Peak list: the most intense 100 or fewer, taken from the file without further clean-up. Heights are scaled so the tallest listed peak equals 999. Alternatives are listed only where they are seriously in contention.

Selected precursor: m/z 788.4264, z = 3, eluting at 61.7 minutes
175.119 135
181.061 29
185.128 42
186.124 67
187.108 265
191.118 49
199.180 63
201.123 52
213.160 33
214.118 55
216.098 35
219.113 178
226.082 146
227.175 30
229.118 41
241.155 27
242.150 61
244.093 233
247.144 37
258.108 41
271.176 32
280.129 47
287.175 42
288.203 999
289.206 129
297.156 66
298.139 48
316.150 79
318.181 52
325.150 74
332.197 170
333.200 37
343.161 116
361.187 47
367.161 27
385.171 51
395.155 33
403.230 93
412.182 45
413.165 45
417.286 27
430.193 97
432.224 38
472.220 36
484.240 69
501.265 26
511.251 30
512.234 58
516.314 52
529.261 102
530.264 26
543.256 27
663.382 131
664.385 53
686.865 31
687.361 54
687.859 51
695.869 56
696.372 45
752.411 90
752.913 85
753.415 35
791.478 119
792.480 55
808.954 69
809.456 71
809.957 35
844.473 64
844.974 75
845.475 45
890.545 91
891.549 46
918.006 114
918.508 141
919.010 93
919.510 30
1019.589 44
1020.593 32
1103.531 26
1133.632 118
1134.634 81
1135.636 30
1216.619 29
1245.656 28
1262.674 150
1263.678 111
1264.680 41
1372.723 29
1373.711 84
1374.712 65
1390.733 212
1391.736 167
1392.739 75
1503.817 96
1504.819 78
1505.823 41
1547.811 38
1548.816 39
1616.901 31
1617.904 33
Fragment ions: 175.119 -> y(1); 185.128 -> int AL; 186.124 -> int NV-CO; 187.108 -> b(2); 191.118 -> int FA-CO; 199.180 -> int LI-CO; 201.123 -> int VE-CO; 214.118 -> int NV; 216.098 -> int EN-CO; 219.113 -> int FA; 226.082 -> int EN-H2O; 227.175 -> int LI; 229.118 -> int VE; 242.150 -> int IQ; 244.093 -> int EN; 247.144 -> int VF; 258.108 -> int QE; 271.176 -> y(2)-NH3; 288.203 -> y(2); 289.206 -> y(2) M+1; 298.139 -> b(3)-H2O; 316.150 -> b(3); 318.181 -> int VFA; 325.150 -> int VEN-H2O; 332.197 -> y(5) 2+; 343.161 -> int VEN; 361.187 -> int NVF; 403.230 -> y(3); 412.182 -> b(4)-H2O; 413.165 -> b(4)-NH3; 430.193 -> b(4); 432.224 -> int NVFA; 501.265 -> a(5); 511.251 -> b(5)-H2O; 512.234 -> b(5)-NH3; 516.314 -> y(4); 529.261 -> b(5); 530.264 -> b(5) M+1; 663.382 -> y(5); 664.385 -> y(5) M+1; 686.865 -> y(11)-H2O 2+; 687.361 -> y(11)-NH3 2+; 687.859 -> y(11)-NH3 2+ M+1; 695.869 -> y(11) 2+; 696.372 -> y(11) 2+ M+1; 752.411 -> y(12) 2+; 752.913 -> y(12) 2+ M+1; 753.415 -> y(12) 2+ M+2; 791.478 -> y(6); 792.480 -> y(6) M+1; 808.954 -> y(13) 2+; 809.456 -> y(13) 2+ M+1; 809.957 -> y(13) 2+ M+2; 844.473 -> y(14) 2+; 844.974 -> y(14) 2+ M+1; 845.475 -> y(14) 2+ M+2; 890.545 -> y(7); 891.549 -> y(7) M+1; 918.006 -> y(15) 2+; 918.508 -> y(15) 2+ M+1; 919.010 -> y(15) 2+ M+2; 919.510 -> y(15) 2+ M+3; 1019.589 -> y(8); 1020.593 -> y(8) M+1; 1133.632 -> y(9); 1134.634 -> y(9) M+1; 1135.636 -> y(9) M+2; 1245.656 -> y(10)-NH3; 1262.674 -> y(10); 1263.678 -> y(10) M+1; 1264.680 -> y(10) M+2; 1372.723 -> y(11)-H2O; 1373.711 -> y(11)-NH3; 1374.712 -> y(11)-NH3 M+1; 1390.733 -> y(11); 1391.736 -> y(11) M+1; 1392.739 -> y(11) M+2; 1503.817 -> y(12); 1504.819 -> y(12) M+1; 1505.823 -> y(12) M+2; 1616.901 -> y(13); 1617.904 -> y(13) M+1
Sequences that fit:
* SVENVFALIQENEVKFIDLR (confidence 99%)
Mods: none
Calculated mass: 2362.2533 Da
Matched intensity: 91%
Backbone bonds with an ion: 18 of 19
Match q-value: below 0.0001
Source protein: Glutamine synthetase (glnA, B6EGQ9)
Taxon: Aliivibrio salmonicida
Neutral mass: 2362.257 Da

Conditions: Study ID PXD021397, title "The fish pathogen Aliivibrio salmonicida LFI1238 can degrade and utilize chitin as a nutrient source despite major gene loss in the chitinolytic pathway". The analysed material came from Aliivibrio salmonicida LFI1238. Conditions of this sample: strain: LFI1238; medium: minimal medium with 1% beta-chitin as sole carbon source; time: mid-exponential phase. Proteins were subjected to digestion with trypsin. The peptide ions were fragmented by HCD; the mass spectrometer was Q Exactive.